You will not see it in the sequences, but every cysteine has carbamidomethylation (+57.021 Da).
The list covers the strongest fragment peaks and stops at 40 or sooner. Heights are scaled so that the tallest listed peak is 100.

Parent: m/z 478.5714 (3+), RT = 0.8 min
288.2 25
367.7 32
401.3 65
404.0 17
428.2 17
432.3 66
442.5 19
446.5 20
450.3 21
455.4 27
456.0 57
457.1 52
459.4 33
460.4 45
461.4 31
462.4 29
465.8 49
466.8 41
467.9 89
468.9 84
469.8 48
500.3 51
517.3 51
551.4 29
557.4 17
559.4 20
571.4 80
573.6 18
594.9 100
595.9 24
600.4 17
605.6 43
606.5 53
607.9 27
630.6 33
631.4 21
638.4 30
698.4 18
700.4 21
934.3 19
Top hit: SEGM(+15.99)AGNAEAVILR - high
Chemical formula: C58H100N18O22S; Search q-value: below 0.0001
Ion assignments:
288.2 25 y2
367.7 32 b8 2+
401.3 65 y3
404.0 17 none
428.2 17 none
432.3 66 b9 2+
442.5 19 none
446.5 20 none
450.3 21 none
455.4 27 none
456.0 57 none
457.1 52 none
459.4 33 none
460.4 45 none
461.4 31 none
462.4 29 none
465.8 49 none
466.8 41 none
467.9 89 b10 2+
468.9 84 none
469.8 48 none
500.3 51 y4
517.3 51 b11 2+
551.4 29 none
557.4 17 none
559.4 20 none
571.4 80 y5
573.6 18 b12 2+
594.9 100 none
595.9 24 none
600.4 17 y12-H2O 2+
605.6 43 none
606.5 53 none
607.9 27 none
630.6 33 b13 2+
631.4 21 none
638.4 30 none
698.4 18 none
700.4 21 y6
934.3 19 b10

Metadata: Cells pelleted and boiled in SDS buffer; SDS-PAGE with six gel slices per lane; TCEP reduction, iodoacetamide alkylation, trypsin digestion; label-free HPLC-ESI-MS/MS on an LTQ Orbitrap Velos Pro. Enzymatic digestion was performed using trypsin. The spectra were recorded on LTQ Orbitrap Velos. The fragment scans are low resolution (about ±0.5 m/z).